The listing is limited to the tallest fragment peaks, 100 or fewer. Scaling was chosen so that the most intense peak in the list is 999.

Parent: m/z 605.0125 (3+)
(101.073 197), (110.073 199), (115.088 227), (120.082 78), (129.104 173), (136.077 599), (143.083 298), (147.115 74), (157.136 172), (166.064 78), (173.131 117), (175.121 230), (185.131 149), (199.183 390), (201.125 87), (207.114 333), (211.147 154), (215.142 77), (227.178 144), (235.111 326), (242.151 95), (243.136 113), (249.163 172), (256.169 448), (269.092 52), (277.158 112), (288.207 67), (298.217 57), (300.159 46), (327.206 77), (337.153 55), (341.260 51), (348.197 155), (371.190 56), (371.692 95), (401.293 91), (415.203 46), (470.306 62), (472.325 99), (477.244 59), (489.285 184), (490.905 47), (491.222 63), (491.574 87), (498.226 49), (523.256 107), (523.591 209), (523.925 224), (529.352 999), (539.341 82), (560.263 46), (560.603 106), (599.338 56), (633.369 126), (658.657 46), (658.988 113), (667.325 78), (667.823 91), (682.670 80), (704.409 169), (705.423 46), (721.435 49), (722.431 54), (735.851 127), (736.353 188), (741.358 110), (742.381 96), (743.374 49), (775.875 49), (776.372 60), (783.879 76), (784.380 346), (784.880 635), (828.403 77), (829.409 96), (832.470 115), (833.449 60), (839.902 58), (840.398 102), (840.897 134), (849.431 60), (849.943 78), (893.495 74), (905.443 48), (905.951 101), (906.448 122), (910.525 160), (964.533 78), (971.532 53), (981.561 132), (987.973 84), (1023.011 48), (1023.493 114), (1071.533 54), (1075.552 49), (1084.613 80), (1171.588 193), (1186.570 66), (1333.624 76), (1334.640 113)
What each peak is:
* 175.121 = y1
* 288.207 = y2
* 401.293 = y3
* 529.352 = y5
* 910.525 = y9
* 981.561 = y10
* 470.306 = b4
* 633.369 = b5
* 704.409 = b6
* 832.470 = b7
* 1171.588 = b11
* 893.495 = y9-NH3
* 964.533 = y10-NH3
* 599.338 = parent-NH3 3+
* 242.151 = IGA internal
* 269.092 = GD[Dehydrated]N internal
* 298.217 = ALL internal
* 101.073 = immonium Q
* 136.077 = immonium Y
Rank 1: KLLDYAQAGD[Dehydrated]NIGALLR [moderate, 70%]
Observed mass: 1812.016 Da

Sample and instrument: Recorded for this sample: material: bacterial cells; medium: meat simulation medium; time: exponential growth phase. For digestion, trypsin was used. Run on Q Exactive HF-X, fragmented with HCD.